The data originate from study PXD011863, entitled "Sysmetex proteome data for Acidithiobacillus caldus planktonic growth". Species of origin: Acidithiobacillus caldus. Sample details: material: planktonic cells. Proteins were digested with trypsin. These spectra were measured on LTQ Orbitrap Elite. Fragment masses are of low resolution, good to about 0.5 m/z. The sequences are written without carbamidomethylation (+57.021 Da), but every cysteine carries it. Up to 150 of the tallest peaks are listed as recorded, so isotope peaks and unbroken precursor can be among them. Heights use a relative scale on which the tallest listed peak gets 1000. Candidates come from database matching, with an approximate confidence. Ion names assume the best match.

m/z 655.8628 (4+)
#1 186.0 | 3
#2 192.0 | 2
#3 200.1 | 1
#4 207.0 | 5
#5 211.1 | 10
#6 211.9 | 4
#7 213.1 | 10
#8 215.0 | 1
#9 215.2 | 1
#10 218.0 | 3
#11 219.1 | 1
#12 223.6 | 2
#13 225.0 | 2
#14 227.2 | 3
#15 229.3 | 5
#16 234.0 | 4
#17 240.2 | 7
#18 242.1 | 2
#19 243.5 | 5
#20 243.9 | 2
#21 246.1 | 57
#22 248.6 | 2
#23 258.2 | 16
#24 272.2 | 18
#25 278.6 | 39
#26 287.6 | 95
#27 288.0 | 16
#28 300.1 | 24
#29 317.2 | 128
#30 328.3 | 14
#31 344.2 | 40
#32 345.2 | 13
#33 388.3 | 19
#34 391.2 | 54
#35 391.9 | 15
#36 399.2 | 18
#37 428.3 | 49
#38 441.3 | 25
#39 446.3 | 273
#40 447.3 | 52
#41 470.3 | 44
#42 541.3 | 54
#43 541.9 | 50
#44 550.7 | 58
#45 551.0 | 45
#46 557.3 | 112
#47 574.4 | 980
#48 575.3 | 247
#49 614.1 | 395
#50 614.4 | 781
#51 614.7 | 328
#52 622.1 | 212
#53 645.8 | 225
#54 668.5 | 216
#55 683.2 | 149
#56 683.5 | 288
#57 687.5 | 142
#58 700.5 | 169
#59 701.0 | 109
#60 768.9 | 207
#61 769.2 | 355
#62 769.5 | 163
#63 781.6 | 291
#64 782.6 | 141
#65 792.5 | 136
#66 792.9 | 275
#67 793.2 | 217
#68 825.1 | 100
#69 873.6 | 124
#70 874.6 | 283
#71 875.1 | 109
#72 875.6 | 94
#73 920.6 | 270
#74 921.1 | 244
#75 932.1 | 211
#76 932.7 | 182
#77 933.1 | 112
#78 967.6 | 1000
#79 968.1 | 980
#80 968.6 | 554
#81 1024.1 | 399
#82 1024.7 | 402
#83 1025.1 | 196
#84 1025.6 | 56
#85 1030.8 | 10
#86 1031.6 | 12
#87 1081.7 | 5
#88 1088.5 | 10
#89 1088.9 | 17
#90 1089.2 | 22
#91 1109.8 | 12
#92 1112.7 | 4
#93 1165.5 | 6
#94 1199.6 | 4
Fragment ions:
  246.1 y2
  287.6 y5^2
  300.1 y3-NH3
  317.2 y3
  344.2 y6^2
  391.2 b7^2
  428.3 y4-H2O
  446.3 y4
  447.3 y4 M+1
  470.3 b4
  541.3 a5
  550.7 b15^3
  557.3 y5-NH3
  574.4 y5
  575.3 y5 M+1
  614.4 y17^3
  622.1 b17^3
  645.8 b18^3 or y18-H2O^3
  668.5 b6
  683.5 b19^3
  687.5 y6
  700.5 y13^2
  769.2 b21^3
  781.6 b7
  782.6 b7 M+1
  825.1 b15^2
  873.6 y8
  874.6 b16^2
  920.6 y17^2
  932.1 b17^2
  967.6 b18^2
  1024.1 b19^2
Plausible peptides: {"VKIEVVLPDDLAERAVDAIQEAAR": 0.99}
PTMs: none
Elemental formula: C114H194N32O38
Precursor mass error: -0.4 ppm
Share of listed intensity explained: 58%
Backbone bonds with an ion: 12 of 23
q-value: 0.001
Measured neutral mass: 2619.422 Da
Stretches of unproven order: V1-E4, P8-L11, A12-A15, A23-R24